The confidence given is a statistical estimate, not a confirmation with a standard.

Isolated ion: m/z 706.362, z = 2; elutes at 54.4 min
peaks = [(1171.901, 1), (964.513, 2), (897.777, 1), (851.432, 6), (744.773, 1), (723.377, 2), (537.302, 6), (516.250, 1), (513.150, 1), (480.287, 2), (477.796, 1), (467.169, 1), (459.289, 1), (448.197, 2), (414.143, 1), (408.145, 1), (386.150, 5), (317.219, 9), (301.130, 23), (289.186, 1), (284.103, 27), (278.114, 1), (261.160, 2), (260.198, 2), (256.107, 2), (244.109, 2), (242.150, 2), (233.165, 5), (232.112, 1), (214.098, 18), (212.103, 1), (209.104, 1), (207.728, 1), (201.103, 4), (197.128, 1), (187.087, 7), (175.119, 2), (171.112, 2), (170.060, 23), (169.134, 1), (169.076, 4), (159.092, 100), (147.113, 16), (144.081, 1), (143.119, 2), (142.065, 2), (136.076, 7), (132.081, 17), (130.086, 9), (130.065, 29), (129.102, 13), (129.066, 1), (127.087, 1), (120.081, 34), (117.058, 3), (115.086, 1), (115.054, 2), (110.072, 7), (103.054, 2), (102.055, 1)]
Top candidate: WNFLGAWGYGLK
Probability correct: 0.99
PTMs: none
Molecular formula: C71H94N16O15
Calculated mass: 1410.7085 Da
Intensity explained: 64%
Cleavages seen: 9 of 11
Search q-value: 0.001
Neutral mass: 1410.709 Da
Peak annotations:
159.092	W immonium
120.081	F immonium
284.103	b2-NH3+
301.130	b2+
147.113	y1+
129.102	y1-H2O+
130.086	y1-NH3+
317.219	y3+
136.076	Y immonium
851.432	y8+
537.302	y5+
233.165	FL-CO internal
723.377	y6+
244.109	WG internal
261.160	FL internal
480.287	y4+
242.150	LGA internal
143.119	LG-CO internal
171.112	LG internal
260.198	y2+
448.197	b3+
964.513	y9+
278.114	GYG internal
129.066	GA internal

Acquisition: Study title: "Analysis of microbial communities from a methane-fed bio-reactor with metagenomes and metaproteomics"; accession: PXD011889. Conditions of this sample: organism: bioreactor microbial community (Methylocystis, Pseudoxanthomonas, Meiothermus); treatment: methane with selenate as electron acceptor. Enzyme: trypsin. Setup: Q Exactive Plus, HCD.